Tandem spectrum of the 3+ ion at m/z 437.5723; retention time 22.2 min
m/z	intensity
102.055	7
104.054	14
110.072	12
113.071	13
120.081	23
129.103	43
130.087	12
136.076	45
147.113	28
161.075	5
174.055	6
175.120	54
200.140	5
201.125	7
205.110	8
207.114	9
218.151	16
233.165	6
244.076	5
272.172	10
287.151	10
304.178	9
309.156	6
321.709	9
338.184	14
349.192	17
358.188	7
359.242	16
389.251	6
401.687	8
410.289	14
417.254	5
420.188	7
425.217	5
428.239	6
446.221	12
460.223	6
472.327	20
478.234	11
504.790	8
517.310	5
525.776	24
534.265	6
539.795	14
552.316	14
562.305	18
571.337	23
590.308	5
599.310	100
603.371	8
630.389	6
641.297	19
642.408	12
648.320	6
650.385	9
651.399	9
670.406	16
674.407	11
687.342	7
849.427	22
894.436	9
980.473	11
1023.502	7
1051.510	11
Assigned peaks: 102.055 imm E; 104.054 imm M; 120.081 imm F; 129.103 y(1)-H2O; 130.087 y(1)-NH3; 136.076 imm Y; 147.113 y(1); 200.140 y(2)-H2O; 201.125 y(2)-NH3; 218.151 y(2); 233.165 a(2); 304.178 int FR; 349.192 y(3); 460.223 y(4)-H2O; 478.234 y(4); 525.776 y(9)^2; 571.337 b(5); 590.308 y(10)-H2O^2; 599.310 y(10)^2; 641.297 y(5); 642.408 a(6); 670.406 b(6); 894.436 y(8)
Interpretation: LFRPGVYEMAK 0.99
Elemental formula: C61H95N15O15S; Monoisotopic mass: 1309.6853 Da; Mass error: +7.5 ppm; Bonds covered: 9 of 10; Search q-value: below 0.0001; Source protein: FG-GAP repeat protein (DVU_3190, Q725K4); Position in protein: 331-341; Protein's organism: Nitratidesulfovibrio vulgaris; Residues whose order the peaks leave open: P4-G5

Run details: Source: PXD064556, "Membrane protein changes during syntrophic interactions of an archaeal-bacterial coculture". Species listed for the study: Nitratidesulfovibrio vulgaris str. Hildenborough and Methanococcus maripaludis S2. Sample conditions: material: whole cells; medium: CCMA medium, anaerobic, 37 °C; time: stationary phase. Proteolysis: trypsin. MS2 spectra: HCD, acquired on Orbitrap Exploris 480.